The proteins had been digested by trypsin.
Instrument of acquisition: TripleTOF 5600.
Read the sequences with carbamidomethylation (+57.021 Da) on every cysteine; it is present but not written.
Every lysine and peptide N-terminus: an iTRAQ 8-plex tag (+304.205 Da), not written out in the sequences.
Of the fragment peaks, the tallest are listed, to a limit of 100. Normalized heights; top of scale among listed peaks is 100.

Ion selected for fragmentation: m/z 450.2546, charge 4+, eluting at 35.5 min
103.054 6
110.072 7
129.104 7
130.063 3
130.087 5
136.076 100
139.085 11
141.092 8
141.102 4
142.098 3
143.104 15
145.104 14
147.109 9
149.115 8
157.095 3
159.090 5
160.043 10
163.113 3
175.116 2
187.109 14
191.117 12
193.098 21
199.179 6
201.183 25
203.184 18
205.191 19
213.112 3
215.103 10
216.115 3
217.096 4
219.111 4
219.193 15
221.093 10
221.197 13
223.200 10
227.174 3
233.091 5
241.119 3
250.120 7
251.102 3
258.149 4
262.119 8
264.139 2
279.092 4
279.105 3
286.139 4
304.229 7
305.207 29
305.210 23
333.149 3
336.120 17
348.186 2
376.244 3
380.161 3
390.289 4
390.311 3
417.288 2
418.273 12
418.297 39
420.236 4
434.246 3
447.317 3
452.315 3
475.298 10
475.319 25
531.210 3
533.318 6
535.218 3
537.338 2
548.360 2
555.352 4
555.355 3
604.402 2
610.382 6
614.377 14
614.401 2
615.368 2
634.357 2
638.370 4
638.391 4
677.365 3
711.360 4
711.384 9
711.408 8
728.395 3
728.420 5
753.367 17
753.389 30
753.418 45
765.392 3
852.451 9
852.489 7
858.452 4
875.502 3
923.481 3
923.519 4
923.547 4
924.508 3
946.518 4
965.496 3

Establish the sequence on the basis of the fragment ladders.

The 4+ precursor ion, m/z 450.2546, has neutral mass 1796.989 Da.

The y ions, taken from the C-terminus, build up from water plus a proton (19.018):
y2 614.377: +595.359 = maybe K(+304.21) + Y; order not shown
y3 728.420: +114.043 = N
y4 875.502: +147.082 = F
From the end of the y ladder to the whole peptide (MH+): 922.49 = a gap, not read here

From the N-terminus, the b series, with one proton (1.007) as its origin:
b1 418.297: +417.290 = L/I with the terminal +304.21
b2 475.319: +57.022 = G
b3 638.391: +163.072 = Y
b4 753.418: +115.027 = D
b5 852.489: +99.071 = V
b6 923.519: +71.030 = A

Together the steps give LGYDVAFN{595.359}, with each open stretch written as its mass. L stands for leucine or isoleucine, which have the same mass.

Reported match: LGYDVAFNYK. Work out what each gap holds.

595.359 = YK(+304.21) (calculated 595.364)
Its calculated mass is 1796.992 Da, and the precursor gives 1796.989.

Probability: 99%
Peaks accounted for: 136.076 immonium Y | 753.418 b4 | 418.297 b1 | 475.319 b2 | 336.120 int. GYD | 614.377 y2 | 711.408 y3-NH3 | 852.489 b5 | 610.382 a3 | 728.420 y3 | 946.518 y5 | 286.139 int. DVA | 858.452 y4-NH3 | 923.519 b6 | 638.391 b3 | 875.502 y4 | 447.317 a2